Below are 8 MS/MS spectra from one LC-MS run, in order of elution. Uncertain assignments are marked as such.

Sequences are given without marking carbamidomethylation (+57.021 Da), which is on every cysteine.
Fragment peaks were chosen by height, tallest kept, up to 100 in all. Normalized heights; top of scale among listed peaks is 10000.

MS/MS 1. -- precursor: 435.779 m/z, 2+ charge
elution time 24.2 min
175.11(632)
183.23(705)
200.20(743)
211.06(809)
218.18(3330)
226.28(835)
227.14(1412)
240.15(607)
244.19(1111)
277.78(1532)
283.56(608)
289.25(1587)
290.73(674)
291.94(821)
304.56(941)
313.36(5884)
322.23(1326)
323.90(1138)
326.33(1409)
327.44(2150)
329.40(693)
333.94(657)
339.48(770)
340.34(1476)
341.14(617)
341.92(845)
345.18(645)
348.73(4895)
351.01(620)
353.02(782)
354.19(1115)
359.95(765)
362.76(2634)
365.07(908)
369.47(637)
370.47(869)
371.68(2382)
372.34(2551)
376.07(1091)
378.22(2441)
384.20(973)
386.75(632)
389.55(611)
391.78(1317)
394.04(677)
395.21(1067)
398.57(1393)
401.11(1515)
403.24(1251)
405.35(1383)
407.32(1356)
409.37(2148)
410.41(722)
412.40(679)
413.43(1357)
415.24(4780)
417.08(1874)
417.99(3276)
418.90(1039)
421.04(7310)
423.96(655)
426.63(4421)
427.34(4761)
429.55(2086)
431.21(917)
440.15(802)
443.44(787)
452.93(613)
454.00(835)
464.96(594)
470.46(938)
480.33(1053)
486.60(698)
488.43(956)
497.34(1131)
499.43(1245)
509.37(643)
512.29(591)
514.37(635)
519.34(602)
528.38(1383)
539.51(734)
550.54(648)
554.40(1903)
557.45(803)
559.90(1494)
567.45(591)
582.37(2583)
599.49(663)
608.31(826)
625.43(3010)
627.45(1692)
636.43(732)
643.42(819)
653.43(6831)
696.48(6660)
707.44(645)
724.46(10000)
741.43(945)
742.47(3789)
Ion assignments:
| m/z | ion |
|---|---|
| 200.20 | y2-H2O |
| 218.18 | y2 |
| 426.63 | precursor-H2O++ |
| 499.43 | b5 |
| 557.45 | y6 |
| 636.43 | b7-NH3 |
| 653.43 | b7 |
| 707.44 | b8-NH3 |
| 724.46 | b8 |
| 742.47 | y8 |
Likeliest peptide: KGKGKPGAK [0.30]

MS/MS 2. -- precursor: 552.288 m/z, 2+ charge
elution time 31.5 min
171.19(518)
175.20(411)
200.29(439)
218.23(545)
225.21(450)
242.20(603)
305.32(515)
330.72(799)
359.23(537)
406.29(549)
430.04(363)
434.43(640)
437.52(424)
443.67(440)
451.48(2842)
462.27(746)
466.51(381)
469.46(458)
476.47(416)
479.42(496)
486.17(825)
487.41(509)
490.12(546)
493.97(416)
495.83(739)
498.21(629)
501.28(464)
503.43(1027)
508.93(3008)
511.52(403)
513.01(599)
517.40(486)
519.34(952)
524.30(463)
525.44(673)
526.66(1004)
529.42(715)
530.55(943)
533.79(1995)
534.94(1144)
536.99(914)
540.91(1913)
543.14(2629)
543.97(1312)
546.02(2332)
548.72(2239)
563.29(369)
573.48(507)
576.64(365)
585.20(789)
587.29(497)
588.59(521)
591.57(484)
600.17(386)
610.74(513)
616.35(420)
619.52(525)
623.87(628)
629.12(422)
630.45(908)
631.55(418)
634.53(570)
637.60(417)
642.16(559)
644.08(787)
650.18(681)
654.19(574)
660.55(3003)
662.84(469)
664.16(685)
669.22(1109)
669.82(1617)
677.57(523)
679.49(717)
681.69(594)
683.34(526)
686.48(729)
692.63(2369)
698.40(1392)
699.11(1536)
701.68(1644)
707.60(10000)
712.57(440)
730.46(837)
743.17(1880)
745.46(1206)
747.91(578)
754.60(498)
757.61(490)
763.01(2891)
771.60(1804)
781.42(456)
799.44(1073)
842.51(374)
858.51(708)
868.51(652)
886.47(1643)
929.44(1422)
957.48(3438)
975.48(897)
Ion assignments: no ion series assigned
Likeliest peptide: none found

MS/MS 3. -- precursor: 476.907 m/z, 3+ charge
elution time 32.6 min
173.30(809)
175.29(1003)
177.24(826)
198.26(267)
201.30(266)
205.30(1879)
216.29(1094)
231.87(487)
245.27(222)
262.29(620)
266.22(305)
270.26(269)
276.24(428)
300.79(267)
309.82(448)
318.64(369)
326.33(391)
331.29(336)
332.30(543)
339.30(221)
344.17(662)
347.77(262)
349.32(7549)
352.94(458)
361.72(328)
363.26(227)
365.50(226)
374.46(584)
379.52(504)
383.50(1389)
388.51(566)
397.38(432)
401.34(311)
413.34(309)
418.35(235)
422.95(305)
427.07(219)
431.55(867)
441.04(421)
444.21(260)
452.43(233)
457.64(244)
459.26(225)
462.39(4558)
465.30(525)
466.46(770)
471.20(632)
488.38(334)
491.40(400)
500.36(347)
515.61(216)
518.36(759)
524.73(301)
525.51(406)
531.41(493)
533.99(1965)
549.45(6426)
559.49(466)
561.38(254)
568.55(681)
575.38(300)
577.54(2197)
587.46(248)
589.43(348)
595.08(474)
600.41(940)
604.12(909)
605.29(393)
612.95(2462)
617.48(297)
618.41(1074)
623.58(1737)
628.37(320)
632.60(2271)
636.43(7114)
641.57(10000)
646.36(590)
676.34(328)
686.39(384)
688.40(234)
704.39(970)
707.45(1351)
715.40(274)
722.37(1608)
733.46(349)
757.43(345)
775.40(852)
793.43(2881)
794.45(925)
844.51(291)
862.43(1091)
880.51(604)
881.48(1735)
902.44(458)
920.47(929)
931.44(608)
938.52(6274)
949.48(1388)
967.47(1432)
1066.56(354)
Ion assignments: no ion series assigned
Likeliest peptide: unidentified

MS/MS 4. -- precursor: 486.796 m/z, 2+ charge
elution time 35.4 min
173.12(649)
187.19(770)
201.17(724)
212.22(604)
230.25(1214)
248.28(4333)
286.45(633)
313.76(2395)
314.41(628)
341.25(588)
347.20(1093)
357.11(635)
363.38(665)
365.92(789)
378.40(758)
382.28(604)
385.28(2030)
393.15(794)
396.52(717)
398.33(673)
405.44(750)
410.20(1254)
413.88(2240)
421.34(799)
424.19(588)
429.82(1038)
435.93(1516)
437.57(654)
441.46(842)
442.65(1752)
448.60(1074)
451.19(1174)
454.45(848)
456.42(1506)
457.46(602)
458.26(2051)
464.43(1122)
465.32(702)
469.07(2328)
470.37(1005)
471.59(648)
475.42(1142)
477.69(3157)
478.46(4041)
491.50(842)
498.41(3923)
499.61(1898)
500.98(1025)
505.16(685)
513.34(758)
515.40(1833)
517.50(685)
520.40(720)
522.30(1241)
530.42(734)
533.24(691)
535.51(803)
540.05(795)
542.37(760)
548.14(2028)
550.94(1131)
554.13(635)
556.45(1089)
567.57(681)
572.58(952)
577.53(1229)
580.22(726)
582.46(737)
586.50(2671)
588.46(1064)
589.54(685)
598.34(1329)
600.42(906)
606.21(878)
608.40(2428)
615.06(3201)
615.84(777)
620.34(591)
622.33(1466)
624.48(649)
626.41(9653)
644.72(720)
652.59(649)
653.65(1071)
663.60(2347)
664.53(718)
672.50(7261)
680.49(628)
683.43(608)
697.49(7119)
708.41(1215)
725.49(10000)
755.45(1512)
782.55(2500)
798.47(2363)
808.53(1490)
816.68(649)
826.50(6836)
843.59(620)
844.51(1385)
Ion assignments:
| m/z | ion |
|---|---|
| 230.25 | y2-H2O |
| 248.28 | y2 |
| 347.20 | y3 |
| 385.28 | b3 |
| 475.42 | y4 |
| 477.69 | precursor-H2O++ |
| 498.41 | b4 |
| 588.46 | y5 |
| 608.40 | b5-H2O |
| 626.41 | b5 |
| 708.41 | b6-NH3 |
| 725.49 | b6 |
| 808.53 | b7-H2O |
| 826.50 | b7 |
Likeliest peptide: RVEIQVTK [0.85]
Mods: none
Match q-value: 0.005
Taxon: Pogona vitticeps

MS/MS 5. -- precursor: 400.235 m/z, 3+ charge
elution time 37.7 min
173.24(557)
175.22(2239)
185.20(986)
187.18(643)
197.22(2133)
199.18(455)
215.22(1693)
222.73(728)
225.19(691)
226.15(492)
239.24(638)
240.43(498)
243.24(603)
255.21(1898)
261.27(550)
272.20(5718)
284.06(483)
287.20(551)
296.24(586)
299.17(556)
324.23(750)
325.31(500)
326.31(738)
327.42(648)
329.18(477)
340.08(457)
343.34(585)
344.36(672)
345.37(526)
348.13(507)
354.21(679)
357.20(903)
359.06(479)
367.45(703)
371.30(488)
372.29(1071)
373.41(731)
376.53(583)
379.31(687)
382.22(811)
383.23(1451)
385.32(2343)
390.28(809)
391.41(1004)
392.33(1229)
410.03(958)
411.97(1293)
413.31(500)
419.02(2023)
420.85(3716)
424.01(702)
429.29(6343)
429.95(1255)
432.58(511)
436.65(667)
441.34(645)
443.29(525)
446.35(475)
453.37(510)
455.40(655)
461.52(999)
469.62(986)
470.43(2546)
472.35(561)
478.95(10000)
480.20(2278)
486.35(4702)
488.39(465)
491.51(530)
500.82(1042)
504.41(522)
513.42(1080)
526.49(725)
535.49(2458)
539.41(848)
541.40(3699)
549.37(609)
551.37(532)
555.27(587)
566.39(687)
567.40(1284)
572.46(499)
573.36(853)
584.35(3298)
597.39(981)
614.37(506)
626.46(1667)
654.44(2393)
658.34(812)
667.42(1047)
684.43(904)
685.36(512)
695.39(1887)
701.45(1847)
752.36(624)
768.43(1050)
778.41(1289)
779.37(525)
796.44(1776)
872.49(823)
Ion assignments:
| m/z | ion |
|---|---|
| 175.22 | y1 |
| 215.22 | a2 |
| 225.19 | b2-H2O |
| 243.24 | b2 |
| 255.21 | y2-NH3 |
| 272.20 | y2 |
| 324.23 | b3-H2O |
| 385.32 | y3 |
| 429.29 | y7++ |
| 478.95 | y8++ |
| 486.35 | y4 |
| 535.49 | y9++ |
| 567.40 | b5-H2O |
| 597.39 | y5-NH3 |
| 614.37 | y5 |
| 684.43 | y6-NH3 |
| 685.36 | y6-NH3 13C |
| 695.39 | b6-H2O |
| 701.45 | y6 |
| 796.44 | b7-H2O |
Likeliest peptide: ELVRSQTLPR [0.99]
Mods: none
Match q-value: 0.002
Taxon: Pogona vitticeps

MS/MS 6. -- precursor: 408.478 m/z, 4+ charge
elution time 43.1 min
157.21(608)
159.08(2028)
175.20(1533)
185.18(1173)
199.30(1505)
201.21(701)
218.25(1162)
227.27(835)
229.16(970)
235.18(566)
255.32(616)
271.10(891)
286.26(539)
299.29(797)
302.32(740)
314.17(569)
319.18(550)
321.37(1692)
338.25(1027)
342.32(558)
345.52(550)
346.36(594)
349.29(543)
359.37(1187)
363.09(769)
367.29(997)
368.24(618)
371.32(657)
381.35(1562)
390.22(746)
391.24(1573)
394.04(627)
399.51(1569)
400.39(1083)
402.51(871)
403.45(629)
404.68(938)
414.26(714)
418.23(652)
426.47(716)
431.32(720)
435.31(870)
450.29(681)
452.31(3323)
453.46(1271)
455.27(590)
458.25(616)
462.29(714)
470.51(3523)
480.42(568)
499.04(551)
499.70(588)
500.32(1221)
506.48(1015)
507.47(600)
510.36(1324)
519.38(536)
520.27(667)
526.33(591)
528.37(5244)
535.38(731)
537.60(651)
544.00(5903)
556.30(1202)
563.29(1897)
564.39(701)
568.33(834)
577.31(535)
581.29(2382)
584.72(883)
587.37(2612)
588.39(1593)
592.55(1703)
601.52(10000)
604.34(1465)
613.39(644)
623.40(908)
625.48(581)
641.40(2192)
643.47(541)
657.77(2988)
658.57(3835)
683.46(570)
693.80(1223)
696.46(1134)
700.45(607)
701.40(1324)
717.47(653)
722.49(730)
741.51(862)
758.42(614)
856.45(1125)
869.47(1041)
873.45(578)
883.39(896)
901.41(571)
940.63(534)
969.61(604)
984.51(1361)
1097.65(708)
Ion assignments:
| m/z | ion |
|---|---|
| 159.08 | b2 |
| 218.25 | y2 |
| 346.36 | y3 |
| 381.35 | b8-H2O++ |
| 390.22 | b8++ |
| 470.51 | y9++ |
| 544.00 | y10++ |
| 556.30 | b11-H2O++ |
| 581.29 | y6-H2O |
| 601.52 | y11++ |
| 643.47 | b13++ |
| 657.77 | y12++ |
| 693.80 | y13++ |
| 696.46 | y7 |
Likeliest peptide: SASALDFSRPPGVKAK [0.95]
Mods: none
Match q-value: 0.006
Taxon: Pogona vitticeps

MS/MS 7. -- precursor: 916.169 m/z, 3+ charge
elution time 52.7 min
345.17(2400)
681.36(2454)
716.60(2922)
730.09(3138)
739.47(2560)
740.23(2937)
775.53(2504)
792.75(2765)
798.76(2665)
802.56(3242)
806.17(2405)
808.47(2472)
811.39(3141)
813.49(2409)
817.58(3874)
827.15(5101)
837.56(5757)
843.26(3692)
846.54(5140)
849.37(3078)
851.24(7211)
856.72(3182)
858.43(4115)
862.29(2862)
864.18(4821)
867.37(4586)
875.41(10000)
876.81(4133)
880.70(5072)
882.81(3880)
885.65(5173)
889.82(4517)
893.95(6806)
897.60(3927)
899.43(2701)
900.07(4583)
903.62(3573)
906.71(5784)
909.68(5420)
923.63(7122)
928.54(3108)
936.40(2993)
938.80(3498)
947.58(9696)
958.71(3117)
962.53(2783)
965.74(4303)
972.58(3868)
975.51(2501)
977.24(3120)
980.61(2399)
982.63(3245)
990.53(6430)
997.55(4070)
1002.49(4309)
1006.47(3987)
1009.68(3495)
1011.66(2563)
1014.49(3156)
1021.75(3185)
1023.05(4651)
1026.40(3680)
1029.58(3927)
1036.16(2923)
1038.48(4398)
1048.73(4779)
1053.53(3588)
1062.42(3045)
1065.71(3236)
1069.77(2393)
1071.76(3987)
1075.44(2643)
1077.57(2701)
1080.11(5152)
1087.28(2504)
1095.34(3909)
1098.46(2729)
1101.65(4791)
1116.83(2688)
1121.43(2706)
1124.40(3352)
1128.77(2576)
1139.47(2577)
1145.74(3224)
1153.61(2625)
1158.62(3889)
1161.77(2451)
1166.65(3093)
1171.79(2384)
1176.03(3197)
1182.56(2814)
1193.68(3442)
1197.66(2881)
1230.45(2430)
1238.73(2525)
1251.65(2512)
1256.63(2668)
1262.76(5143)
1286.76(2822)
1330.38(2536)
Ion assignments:
| m/z | ion |
|---|---|
| 681.36 | b6 or y6 |
| 909.68 | y8 |
| 977.24 | y18++ or b18++ |
| 1158.62 | b21++ |
| 1251.65 | b23++ |
Likeliest peptide: LSAFVYIGSHSHIIQAIDLYSGKVK [0.45]

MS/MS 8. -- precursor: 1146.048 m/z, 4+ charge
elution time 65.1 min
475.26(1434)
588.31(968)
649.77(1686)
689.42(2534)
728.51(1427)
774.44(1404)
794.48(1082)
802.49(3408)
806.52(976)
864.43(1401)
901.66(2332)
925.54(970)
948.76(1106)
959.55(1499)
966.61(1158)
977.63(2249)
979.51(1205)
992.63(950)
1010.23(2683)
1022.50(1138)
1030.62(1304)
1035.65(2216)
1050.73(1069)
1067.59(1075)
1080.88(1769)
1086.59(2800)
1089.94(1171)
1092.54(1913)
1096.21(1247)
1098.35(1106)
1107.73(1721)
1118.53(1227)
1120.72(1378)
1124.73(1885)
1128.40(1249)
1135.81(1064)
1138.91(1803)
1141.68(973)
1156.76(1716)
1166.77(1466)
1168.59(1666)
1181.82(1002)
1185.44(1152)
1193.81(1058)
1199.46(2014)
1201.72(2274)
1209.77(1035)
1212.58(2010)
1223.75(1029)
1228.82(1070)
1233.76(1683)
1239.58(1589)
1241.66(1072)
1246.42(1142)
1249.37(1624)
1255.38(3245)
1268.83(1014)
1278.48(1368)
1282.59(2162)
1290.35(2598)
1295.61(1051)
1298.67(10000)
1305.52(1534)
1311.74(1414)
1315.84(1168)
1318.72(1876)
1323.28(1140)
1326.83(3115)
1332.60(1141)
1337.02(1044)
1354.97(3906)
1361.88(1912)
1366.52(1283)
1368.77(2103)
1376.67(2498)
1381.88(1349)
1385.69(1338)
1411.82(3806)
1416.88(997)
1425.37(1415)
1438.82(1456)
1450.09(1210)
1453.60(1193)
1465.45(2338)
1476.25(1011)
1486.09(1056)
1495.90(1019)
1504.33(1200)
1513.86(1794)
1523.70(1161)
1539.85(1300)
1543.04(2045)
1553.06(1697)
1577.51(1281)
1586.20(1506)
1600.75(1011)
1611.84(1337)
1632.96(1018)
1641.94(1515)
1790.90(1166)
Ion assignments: no ion series assigned
Likeliest peptide: unidentified

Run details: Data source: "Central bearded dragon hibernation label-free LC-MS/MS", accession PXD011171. The sample comes from Pogona vitticeps. Protease used: trypsin. Instrument of acquisition: Orbitrap Fusion Lumos. Expect fragment mass errors of up to 0.5 m/z.